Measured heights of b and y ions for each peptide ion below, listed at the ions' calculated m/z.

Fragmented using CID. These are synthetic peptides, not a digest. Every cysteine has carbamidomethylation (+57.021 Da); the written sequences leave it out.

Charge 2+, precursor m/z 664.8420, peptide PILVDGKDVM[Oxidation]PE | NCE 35
- 211.144;8 = b2
- 245.113;49 = y2
- 324.228;15 = b3
- 362.224;1 = b7^2
- 392.149;7 = y3
- 396.184;2 = y7^2
- 423.297;10 = b4
- 538.324;14 = b5
- 542.789;6 = b10^2
- 559.774;2 = y10^2
- 591.315;9 = b11^2
- 595.345;1 = b6
- 606.244;2 = y5
- 616.316;2 = y11^2
- 723.440;2 = b7
- 734.339;2 = y6
- 791.360;17 = y7
- 838.467;4 = b8
- 906.387;30 = y8
- 937.535;12 = b9
- 1005.456;20 = y9
- 1084.571;100 = b10
- 1118.540;25 = y10

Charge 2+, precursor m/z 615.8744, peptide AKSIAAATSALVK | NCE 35
- 200.139;13 = b2
- 246.181;3 = y2
- 271.668;1 = b6^2
- 287.171;5 = b3
- 309.695;2 = y6^2
- 357.711;11 = b8^2
- 359.265;3 = y3
- 400.255;12 = b4
- 401.227;5 = b9^2
- 430.302;7 = y4
- 436.745;2 = b10^2
- 471.293;15 = b5
- 472.792;4 = y10^2
- 493.287;2 = b11^2
- 516.308;1 = y11^2
- 517.334;10 = y5
- 542.330;16 = b6
- 542.822;6 = b12^2
- 580.356;17 = y12^2
- 689.419;38 = y7
- 714.414;6 = b8
- 760.456;61 = y8
- 801.446;4 = b9
- 831.493;89 = y9
- 872.484;4 = b10
- 944.578;34 = y10
- 985.568;8 = b11
- 1031.609;100 = y11
- 1084.636;16 = b12

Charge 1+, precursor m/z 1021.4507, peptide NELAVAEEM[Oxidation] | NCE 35
- 295.096;3 = y2
- 357.177;7 = b3
- 424.138;3 = y3
- 428.214;10 = b4
- 495.176;40 = y4
- 527.282;23 = b5
- 594.244;36 = y5
- 598.320;26 = b6
- 665.281;26 = y6
- 727.362;41 = b7
- 778.365;25 = y7
- 856.405;100 = b8
- 907.408;3 = y8

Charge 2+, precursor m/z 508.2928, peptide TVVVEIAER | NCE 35
- 175.119;4 = y1
- 201.123;34 = b2
- 300.192;18 = b3
- 304.162;12 = y2
- 375.199;13 = y3
- 399.260;12 = b4
- 408.235;24 = y7^2
- 457.769;2 = y8^2
- 488.283;17 = y4
- 528.303;7 = b5
- 617.325;36 = y5
- 641.387;8 = b6
- 712.424;7 = b7
- 716.394;43 = y6
- 815.462;100 = y7
- 841.467;3 = b8